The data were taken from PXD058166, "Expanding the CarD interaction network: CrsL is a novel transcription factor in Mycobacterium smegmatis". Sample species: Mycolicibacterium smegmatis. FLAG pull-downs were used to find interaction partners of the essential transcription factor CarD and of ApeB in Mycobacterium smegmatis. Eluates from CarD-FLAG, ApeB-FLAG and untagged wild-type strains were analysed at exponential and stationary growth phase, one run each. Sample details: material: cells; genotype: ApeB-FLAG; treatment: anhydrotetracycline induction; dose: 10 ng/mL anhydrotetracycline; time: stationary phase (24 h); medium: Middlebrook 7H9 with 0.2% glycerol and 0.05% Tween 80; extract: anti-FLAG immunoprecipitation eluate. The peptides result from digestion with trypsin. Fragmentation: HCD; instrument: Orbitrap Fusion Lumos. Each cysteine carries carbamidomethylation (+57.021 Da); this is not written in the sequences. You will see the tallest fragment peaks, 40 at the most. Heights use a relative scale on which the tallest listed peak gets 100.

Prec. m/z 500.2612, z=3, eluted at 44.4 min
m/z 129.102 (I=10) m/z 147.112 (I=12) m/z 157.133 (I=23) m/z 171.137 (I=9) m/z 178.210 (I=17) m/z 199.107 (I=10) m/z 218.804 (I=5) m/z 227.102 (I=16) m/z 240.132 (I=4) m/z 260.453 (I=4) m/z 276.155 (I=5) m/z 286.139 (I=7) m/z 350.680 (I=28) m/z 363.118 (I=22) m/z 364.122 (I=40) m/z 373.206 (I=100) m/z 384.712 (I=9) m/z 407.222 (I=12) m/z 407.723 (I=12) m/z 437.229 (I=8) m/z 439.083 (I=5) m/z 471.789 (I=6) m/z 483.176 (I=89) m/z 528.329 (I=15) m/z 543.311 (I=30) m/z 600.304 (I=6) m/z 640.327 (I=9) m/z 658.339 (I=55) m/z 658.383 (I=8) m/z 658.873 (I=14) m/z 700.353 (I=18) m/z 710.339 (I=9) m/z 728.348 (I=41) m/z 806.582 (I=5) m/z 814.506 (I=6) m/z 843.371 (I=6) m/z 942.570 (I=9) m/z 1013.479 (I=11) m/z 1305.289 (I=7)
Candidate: LWHSGFLDGLPEK
Posterior probability: 0.99
PTMs: none
Monoisotopic mass: 1497.7616 Da
Backbone bonds with an ion: 9 of 12
Order not shown by the fragments: L1-W2, S4-F6
Ions assigned: 129.102 (y1-H2O+); 147.112 (y1+); 199.107 (int(PE-CO)); 227.102 (int(PE)); 276.155 (y2+); 286.139 (int(LDG)); 373.206 (y3+); 437.229 (b3+); 543.311 (y5+); 600.304 (y11++); 640.327 (y6-H2O+); 658.339 (y6+); 700.353 (a6+); 710.339 (b6-H2O+); 728.348 (b6+); 1013.479 (b9+)